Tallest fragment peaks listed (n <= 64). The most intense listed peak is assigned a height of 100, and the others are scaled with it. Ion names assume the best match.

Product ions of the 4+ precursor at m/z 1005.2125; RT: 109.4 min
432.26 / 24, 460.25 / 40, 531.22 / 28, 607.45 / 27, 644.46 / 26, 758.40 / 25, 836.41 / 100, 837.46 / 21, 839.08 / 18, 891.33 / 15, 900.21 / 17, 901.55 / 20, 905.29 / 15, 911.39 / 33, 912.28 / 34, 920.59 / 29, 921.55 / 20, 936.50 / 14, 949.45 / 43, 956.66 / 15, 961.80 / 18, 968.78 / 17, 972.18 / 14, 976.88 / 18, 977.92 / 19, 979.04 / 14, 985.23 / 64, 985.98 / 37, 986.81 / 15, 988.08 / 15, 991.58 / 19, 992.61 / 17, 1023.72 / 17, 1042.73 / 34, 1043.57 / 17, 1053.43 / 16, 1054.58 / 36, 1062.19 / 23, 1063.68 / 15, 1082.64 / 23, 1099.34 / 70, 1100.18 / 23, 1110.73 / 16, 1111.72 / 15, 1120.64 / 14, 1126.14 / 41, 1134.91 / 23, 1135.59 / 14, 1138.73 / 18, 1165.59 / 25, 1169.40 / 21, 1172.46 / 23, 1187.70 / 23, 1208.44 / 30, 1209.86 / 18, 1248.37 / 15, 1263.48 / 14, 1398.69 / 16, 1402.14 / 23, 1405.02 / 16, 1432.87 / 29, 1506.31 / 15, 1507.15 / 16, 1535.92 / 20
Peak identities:
432.26: b(4)
460.25: y(4)
531.22: b(5)
607.45: y(5)
644.46: b(6)
836.41: y(7)
837.46: y(7) 13C
900.21: y(16)²⁺
920.59: b(8)
921.55: b(8) 13C
949.45: y(8)
956.66: y(17)²⁺
985.23: y(18)²⁺
991.58: b(9)
1042.73: y(19)²⁺
1099.34: y(20)²⁺
1110.73: b(21)²⁺
1134.91: y(21)²⁺
1165.59: b(22)-H2O²⁺
1169.40: y(10)
1248.37: y(23)²⁺
Peptide matches:
1) (+27.99)-DC(+57.02)AGVILYAAEC(+57.02)ATQVALDGIQC(+57.02)LGGNGYINDFPMGR, probability 85%
Calculated monoisotopic mass: 4016.8165 Da
Intensity explained: 44%
Cleavages seen: 17 of 36
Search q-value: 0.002
Observed mass: 4016.821 Da

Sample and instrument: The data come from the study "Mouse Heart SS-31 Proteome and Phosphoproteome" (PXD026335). The biological source of the sample is Mus musculus. Experimental condition: material: heart; extract: phosphopeptide enrichment (Fe-IMAC); method: LTQ Orbitrap Velos, CID ion trap MS/MS. Protein digestion was performed with trypsin. Fragment ions were generated by CID. MS2 resolution: low (0.5 m/z tolerance).